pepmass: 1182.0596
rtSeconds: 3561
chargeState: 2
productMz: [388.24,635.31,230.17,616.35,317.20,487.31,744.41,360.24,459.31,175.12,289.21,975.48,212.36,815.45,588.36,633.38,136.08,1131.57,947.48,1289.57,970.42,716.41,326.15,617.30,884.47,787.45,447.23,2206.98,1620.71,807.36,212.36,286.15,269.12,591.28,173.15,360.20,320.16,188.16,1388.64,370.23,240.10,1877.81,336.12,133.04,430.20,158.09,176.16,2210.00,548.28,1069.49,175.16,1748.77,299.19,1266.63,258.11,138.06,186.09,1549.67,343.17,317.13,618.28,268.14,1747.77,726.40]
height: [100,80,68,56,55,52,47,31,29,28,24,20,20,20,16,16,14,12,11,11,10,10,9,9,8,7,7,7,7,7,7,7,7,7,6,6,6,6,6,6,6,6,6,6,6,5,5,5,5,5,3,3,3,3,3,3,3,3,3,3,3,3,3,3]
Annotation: immonium C(cam) = 133.04, immonium Y = 136.08, y1-NH3 = 158.09, y1 = 175.12, internal GQ = 186.09, whole tag = 230.17, internal EQ-H2O = 240.10, internal EQ = 258.11, y2-NH3 = 286.15, a1 = 289.21, internal C(cam)VG = 317.13, b1 = 317.20, internal VGY = 320.16, internal YGD = 336.12, y3-NH3 = 343.17, y3 = 360.20, a2 = 360.24, b2-H2O = 370.23, b2 = 388.24, y4-NH3 = 430.20, y4 = 447.23, a3 = 459.31, b3 = 487.31, y5 = 548.28, a4 = 588.36, b4 = 616.35, y6-H2O = 617.30, y6-NH3 = 618.28, y6 = 635.31, a5 = 716.41, b5-H2O = 726.40, b5 = 744.41, a6 = 787.45, y8 = 807.36, b6 = 815.45, a7 = 947.48, y9 = 970.42, b7 = 975.48, y10 = 1069.49, b9 = 1131.57, y12 = 1289.57, y13 = 1388.64, y16 = 1747.77, y16 M+1 = 1748.77
Proposed sequence: (tmt)-SAVEQAC(cam)VGYVYGDSTSGQR
Probability: 99%
Other candidates: nothing close
Elemental formula: C96[13C]4H156N27[15N]O36S | Calculated monoisotopic mass: 2362.1062 Da | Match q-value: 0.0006 | Measured neutral mass: 2362.105 Da | Termini: one end was not made by the enzyme

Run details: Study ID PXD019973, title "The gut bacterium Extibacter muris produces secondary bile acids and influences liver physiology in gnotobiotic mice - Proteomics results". Sample from Mus musculus. Experimental condition: material: liver. The peptides come from proteins digested with trypsin. Instrument used: Q Exactive HF.